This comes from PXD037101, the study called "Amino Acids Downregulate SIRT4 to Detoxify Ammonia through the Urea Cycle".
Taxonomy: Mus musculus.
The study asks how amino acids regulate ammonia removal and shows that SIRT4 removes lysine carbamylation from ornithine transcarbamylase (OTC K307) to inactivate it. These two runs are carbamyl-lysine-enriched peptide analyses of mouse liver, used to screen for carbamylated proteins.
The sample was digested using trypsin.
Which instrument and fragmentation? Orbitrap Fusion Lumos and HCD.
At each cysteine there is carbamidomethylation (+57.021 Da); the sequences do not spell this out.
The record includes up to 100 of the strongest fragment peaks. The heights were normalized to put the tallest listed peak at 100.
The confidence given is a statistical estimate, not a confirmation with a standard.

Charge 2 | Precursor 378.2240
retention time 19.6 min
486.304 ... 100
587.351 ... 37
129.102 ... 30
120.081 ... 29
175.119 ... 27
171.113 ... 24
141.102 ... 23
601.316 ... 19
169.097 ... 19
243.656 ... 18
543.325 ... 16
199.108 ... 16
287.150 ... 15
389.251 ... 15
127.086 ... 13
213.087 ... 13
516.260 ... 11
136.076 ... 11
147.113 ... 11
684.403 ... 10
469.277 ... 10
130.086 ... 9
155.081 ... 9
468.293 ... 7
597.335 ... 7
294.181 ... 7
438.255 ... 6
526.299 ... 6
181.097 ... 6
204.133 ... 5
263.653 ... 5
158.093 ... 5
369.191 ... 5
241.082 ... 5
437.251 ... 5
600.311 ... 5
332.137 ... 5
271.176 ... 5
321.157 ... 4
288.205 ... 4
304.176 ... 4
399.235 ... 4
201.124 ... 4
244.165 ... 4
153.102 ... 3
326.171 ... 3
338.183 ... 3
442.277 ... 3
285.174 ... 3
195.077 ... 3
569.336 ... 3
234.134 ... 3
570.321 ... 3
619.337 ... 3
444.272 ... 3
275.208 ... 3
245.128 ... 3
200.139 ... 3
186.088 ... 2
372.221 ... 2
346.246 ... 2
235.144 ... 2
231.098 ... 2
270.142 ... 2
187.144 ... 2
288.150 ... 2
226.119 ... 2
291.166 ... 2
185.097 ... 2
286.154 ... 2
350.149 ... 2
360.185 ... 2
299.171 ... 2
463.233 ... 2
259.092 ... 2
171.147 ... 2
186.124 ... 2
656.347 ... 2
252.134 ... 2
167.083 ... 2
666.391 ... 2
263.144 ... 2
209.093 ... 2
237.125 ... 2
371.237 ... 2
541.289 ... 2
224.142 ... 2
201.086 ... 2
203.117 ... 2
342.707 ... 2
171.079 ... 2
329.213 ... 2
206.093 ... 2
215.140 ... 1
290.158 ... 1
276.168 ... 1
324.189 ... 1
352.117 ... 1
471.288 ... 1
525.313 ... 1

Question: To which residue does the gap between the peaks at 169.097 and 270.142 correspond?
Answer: Gap: 101.045 | Match: threonine (T) | Residue mass: 101.048

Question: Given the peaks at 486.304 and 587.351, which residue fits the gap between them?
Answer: Subtraction gives 101.047, which matches the residue mass of threonine (T) (101.048).

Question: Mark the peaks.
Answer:
y4+: 486.30
y5+: 587.35
y1+: 175.12
internal PT-CO: 171.11
a2+: 141.10
b2+: 169.10
y4++: 243.66
internal PT: 199.11
y3+: 389.25
y6+: 684.40
y4-NH3+: 469.28
y4-H2O+: 468.29
y5++: 294.18
internal PT-H2O: 181.10
y1-NH3+: 158.09
y2-NH3+: 271.18
y2+: 288.21
y5-H2O++: 285.17
y5-H2O+: 569.34
y5-NH3+: 570.32
y3-NH3+: 372.22
y4-NH3++: 235.14
b3+: 270.14
internal TL-CO: 187.14
b3-H2O+: 252.13
y6-H2O+: 666.39
y3-H2O+: 371.24
y6++: 342.71
internal TL: 215.14

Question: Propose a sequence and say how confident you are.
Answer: APTPTLR
Estimated probability: 99%
Alternatives: none close

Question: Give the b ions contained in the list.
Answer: b2 and b3.

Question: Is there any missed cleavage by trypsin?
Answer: There are none.